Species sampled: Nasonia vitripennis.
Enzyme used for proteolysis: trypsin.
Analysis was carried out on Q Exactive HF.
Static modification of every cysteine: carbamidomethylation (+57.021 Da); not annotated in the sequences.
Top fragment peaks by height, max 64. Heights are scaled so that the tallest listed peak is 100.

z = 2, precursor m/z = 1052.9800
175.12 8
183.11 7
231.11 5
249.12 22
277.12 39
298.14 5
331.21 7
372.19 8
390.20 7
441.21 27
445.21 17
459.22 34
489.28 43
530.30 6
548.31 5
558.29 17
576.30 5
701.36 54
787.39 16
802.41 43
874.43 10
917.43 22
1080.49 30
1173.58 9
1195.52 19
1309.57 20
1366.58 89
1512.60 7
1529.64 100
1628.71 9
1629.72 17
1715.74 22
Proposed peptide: EFLSVYGNDYDTPDGTGVR, 99%
Modifications: none
Formula: C92H133N23O34
Theoretical neutral mass: 2103.9385 Da
Error: +3.3 ppm
Share of listed intensity explained: 83%
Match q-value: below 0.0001
Source protein: UDP-glucose 4-epimerase (100113855, A0A7M7QAU0)
Residues: 225-243
Measured neutral mass: 2103.945 Da
Assigned peaks:
175.12 → y1
249.12 → a2
277.12 → b2
331.21 → y3
372.19 → b3-H2O
390.20 → b3
459.22 → y9++
489.28 → y5
558.29 → b5-H2O
576.30 → b5
701.36 → y7
802.41 → y8
917.43 → y9
1080.49 → y10
1195.52 → y11
1309.57 → y12
1366.58 → y13
1512.60 → y14-NH3
1529.64 → y14
1628.71 → y15
1715.74 → y16